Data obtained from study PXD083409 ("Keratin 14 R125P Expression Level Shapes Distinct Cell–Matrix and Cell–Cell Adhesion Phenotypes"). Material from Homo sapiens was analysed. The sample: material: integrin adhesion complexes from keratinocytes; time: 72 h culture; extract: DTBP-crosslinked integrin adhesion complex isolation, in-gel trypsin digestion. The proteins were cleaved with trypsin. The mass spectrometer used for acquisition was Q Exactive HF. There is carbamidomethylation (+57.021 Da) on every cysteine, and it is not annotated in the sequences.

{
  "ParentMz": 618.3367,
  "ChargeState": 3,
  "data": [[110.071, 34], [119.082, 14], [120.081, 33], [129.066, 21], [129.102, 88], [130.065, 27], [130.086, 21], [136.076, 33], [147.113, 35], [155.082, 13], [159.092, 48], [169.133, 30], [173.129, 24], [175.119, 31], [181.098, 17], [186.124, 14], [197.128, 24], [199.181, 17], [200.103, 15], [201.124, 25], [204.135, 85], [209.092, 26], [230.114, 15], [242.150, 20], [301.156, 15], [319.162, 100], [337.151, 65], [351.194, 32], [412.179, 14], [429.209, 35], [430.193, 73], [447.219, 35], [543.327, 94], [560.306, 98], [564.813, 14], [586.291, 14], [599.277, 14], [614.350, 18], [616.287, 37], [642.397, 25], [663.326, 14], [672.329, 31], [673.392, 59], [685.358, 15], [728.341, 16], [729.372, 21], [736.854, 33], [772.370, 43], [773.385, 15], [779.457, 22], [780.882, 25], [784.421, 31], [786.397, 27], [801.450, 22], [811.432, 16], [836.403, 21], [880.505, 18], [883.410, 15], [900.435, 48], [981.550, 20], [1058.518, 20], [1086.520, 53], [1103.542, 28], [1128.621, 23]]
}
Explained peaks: imm(H) at 110.071, imm(F) at 120.081, y1 at 175.119, b2-H2O at 209.092, b3-H2O at 337.151, y5 at 543.327, y10^2+ at 564.813, y11^2+ at 614.350, y6 at 642.397, y7 at 779.457, b15^2+ at 811.432, y8 at 880.505, y9 at 981.550, y10 at 1128.621
Proposed sequence: EPQATVVFTTHVPTLGR
Posterior probability: 0.99
PTMs: none
Formula: C83H133N23O25
Explained intensity: 22%
Backbone bonds with an ion: 9 of 16
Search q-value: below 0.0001
Neutral mass: 1851.988 Da
Stretches of unproven order: E1-V6, P13-L15